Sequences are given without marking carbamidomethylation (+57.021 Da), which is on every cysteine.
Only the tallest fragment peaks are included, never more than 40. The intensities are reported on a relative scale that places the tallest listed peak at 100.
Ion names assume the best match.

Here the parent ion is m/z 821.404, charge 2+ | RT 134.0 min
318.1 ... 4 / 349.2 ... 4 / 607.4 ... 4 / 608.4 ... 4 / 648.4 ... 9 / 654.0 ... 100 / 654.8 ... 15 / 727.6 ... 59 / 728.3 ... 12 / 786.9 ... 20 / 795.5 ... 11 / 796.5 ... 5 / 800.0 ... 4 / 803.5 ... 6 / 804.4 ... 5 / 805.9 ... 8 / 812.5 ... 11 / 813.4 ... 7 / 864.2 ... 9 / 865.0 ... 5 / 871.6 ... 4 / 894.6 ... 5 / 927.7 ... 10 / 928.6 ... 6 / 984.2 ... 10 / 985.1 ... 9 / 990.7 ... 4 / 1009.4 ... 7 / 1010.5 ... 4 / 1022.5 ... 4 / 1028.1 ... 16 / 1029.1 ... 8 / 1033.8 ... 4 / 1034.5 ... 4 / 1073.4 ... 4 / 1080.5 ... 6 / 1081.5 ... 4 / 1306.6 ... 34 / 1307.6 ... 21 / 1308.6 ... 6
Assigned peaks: y12^2 = 654.0 | y13^2 = 727.6 | y12 = 1306.6 | y12+i = 1307.6 | parent-H2O^2 = 812.5 | y7 = 795.5 | y6 = 648.4 | y9 = 1009.4 | y10 = 1080.5 | y8 = 894.6 | y7+i = 796.5 | y3 = 349.2 | b3-H2O = 318.1 | y9+i = 1010.5
Putative peptide: STFPEADVFSLVDSK, probability 99%
PTMs: none
Elemental formula: C74H112N16O26
Intensity explained: 59%
Bond coverage: 8 of 14
Neutral mass: 1640.793 Da

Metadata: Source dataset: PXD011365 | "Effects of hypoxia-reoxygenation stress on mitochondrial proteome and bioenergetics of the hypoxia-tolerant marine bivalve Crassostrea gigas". The sample was prepared from Magallana gigas. Conditions of this sample: material: gill mitochondria; extract: phosphoprotein-enriched mitochondrial proteins. Proteins were subjected to digestion with trypsin. The technique used to fragment the peptides was CID. Fragment tolerance: 0.5 m/z.